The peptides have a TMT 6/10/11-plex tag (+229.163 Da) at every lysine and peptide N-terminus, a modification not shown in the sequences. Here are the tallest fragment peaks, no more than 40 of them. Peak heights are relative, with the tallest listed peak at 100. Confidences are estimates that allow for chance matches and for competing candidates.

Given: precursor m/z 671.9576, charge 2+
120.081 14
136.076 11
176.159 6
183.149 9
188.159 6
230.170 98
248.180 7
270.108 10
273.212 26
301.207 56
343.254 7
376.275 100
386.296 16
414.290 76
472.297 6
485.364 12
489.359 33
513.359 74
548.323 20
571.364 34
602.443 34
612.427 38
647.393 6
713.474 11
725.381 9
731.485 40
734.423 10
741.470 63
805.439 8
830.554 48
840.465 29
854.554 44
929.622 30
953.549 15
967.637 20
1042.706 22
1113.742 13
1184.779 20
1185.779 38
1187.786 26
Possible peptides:
- ALVVELIK - 99%
Mods: only the fixed ones | Elemental formula: C58[13C]8H117N11[15N]2O15 | Intensity explained: 73% | Protein: Phospholipid-transporting ATPase (ATP8B, Q9VGD4) | Residues: 1279-1286 | Neutral mass: 1341.901 Da | Residues whose order the peaks leave open: none
Marked peaks: y1 at 376.275, y2 at 489.359, y3 at 602.443, y4 at 731.485, y5 at 830.554, y6 at 929.622, y7 at 1042.706, b1 at 301.207, b2 at 414.290, b3 at 513.359, b4 at 612.427, b5 at 741.470, b6 at 854.554, b7 at 967.637, y4-H2O at 713.474, a1 at 273.212, a2 at 386.296, a3 at 485.364, intact tag at 230.170

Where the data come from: The analysed material came from Drosophila melanogaster. Experimental condition: run type: fraction series; strain: w1118; material: thorax (skeletal muscle), male; mixed conditions: age 1 week and 8 weeks; fraction: 10. The protease here was trypsin. These are HCD spectra acquired on Orbitrap Fusion.